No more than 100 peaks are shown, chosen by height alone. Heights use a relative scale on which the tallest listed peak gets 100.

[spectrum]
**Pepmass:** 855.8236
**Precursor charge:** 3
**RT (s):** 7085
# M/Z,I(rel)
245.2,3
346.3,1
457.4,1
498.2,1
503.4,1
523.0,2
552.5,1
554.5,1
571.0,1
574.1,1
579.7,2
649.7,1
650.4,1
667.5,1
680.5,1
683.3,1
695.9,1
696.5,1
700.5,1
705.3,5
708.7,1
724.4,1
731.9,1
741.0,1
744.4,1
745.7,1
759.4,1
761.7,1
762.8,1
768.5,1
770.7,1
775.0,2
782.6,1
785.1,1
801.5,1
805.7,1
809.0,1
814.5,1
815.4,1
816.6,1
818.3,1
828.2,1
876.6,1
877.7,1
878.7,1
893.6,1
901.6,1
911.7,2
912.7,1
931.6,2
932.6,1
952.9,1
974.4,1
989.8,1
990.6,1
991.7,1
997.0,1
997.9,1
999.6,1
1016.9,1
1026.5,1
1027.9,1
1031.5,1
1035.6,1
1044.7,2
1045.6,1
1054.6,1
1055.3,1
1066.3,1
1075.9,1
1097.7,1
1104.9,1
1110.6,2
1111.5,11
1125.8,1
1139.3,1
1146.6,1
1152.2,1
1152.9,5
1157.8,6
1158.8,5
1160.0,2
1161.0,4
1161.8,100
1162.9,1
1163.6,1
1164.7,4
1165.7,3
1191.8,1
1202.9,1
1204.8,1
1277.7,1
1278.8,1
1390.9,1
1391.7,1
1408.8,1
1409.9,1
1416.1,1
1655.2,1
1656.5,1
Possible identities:
1. KNVIYLTVLIPDAVDPKINLTPE (0.90)
Elemental formula: C119H197N27O35
Calculated monoisotopic mass: 2564.4465 Da
Mass error: +0.9 ppm
Intensity explained: 11%
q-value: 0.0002
Measured neutral mass: 2564.449 Da
Residues whose order the peaks leave open: K1-L9, P11-L20, P22-E23
Assignments:
- y(2), 245.2
- y(13)++, 705.3
- b(9), 1044.7
- b(9) 13C, 1045.6
- b(20)++, 1110.6
- b(10), 1157.8
- b(10) 13C, 1158.8

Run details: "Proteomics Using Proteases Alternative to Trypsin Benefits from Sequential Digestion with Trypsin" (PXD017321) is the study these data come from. The material is from Schizosaccharomyces pombe OY26. Recorded with CID fragmentation (instrument: LTQ Orbitrap Elite). Fragment masses are of low resolution, good to about 0.5 m/z.